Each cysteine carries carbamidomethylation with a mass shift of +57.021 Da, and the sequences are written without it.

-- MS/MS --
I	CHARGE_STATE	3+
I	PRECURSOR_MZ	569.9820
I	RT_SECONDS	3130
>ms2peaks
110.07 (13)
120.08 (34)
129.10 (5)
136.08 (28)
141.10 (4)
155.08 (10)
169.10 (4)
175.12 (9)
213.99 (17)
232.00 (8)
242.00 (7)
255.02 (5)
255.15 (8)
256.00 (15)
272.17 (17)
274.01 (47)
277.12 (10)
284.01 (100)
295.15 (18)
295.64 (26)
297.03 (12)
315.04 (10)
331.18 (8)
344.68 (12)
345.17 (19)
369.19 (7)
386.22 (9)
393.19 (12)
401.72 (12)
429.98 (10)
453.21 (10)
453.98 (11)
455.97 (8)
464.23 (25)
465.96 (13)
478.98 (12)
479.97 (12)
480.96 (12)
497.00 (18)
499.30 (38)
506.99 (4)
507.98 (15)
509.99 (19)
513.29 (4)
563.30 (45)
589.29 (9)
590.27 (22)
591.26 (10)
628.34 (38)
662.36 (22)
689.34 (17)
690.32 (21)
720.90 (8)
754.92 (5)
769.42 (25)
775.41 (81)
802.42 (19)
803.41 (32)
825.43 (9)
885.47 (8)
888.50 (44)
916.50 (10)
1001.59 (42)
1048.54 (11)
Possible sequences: {"QAGVN[+0.9840]HVLIFELNPR": "99%"}
Modified residues: deamidation on N5; Calculated monoisotopic mass: 1706.9104 Da; Error: +8.1 ppm; From protein: Solute carrier family 53 member 1 (XPR1, Q9UBH6); Species: Homo sapiens
Fragment matches: 110.07 imm(H), 120.08 imm(F), 175.12 y1, 255.15 y2-17, 272.17 y2, 277.12 internal FE, 295.64 b6-18^2+, 345.17 b7-18^2+, 369.19 y3-17, 386.22 y3, 401.72 b8-18^2+, 453.21 b5-18, 499.30 y4, 590.27 b6-18, 591.26 b6-17, 628.34 y5, 689.34 b7-18, 690.32 b7-17, 754.92 y13^2+, 775.41 y6, 802.42 b8-18, 803.41 b8-17, 888.50 y7, 916.50 b9-17, 1001.59 y8

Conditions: The sample is from Homo sapiens. Peptides were produced with trypsin as the protease. The experiment used HCD for fragmentation.